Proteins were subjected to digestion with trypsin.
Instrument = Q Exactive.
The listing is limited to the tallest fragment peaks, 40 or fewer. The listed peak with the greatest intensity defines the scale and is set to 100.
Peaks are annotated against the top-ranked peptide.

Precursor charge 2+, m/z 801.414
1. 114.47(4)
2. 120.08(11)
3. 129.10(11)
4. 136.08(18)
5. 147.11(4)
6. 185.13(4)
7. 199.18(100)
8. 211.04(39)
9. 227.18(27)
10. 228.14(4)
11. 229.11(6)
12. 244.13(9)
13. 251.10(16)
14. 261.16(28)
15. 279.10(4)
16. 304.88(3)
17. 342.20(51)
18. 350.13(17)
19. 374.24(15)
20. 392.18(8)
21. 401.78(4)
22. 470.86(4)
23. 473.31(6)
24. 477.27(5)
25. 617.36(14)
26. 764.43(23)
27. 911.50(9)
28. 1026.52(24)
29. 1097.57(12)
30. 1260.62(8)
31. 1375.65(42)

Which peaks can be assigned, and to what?
120.08 -> F immonium; 129.10 -> y1-H2O; 136.08 -> Y immonium; 147.11 -> y1; 199.18 -> a2; 227.18 -> b2; 228.14 -> int IN; 244.13 -> y2-NH3; 251.10 -> int DY-CO; 261.16 -> y2; 279.10 -> int DY; 342.20 -> b3; 350.13 -> int DYA; 374.24 -> y3; 392.18 -> int LDY; 473.31 -> y4; 617.36 -> y6; 764.43 -> y7; 911.50 -> y8; 1026.52 -> y9; 1097.57 -> y10; 1260.62 -> y11; 1375.65 -> y12

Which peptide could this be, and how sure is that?
ILDYADFFGSVINK
Estimated confidence: high, 99%